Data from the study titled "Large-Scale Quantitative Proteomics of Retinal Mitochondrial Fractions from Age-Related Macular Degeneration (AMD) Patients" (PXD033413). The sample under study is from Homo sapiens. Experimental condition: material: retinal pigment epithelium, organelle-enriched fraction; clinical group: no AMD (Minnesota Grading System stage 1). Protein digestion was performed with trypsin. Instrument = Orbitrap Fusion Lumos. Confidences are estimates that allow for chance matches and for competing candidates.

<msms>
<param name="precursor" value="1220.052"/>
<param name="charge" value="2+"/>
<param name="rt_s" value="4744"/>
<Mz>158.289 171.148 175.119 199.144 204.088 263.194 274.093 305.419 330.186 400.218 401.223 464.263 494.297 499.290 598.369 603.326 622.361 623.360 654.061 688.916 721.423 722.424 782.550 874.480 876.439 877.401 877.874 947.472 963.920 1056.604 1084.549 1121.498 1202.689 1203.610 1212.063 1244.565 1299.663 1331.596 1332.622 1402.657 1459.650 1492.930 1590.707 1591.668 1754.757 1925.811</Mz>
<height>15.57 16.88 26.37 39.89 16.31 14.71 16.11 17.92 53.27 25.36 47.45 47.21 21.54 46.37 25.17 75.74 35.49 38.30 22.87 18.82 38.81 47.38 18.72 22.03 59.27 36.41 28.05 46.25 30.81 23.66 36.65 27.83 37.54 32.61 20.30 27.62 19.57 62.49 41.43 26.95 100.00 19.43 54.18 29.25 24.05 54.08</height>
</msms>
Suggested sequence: VVMALGDYMGASC[Carbamidomethyl]HAC[Carbamidomethyl]IGGTNVR
P(correct): 0.99
Modified residues: carbamidomethylation on C13 and carbamidomethylation on C16
Cleavages seen: 14 of 22
Protein match: Eukaryotic initiation factor 4A-I (EIF4A1, P60842)
Species: Homo sapiens
Precursor neutral mass: 2438.089 Da
Order taken from the database: G6-Y8, C16-I17, G18-V22
Fragment assignments:
175.119 y1
603.326 y6
876.439 y8
947.472 y9
1084.549 y10
1244.565 y11
1331.596 y12
1402.657 y13
1459.650 y14
1590.707 y15
1925.811 y18
199.144 b2
330.186 b3
401.223 b4
171.148 a2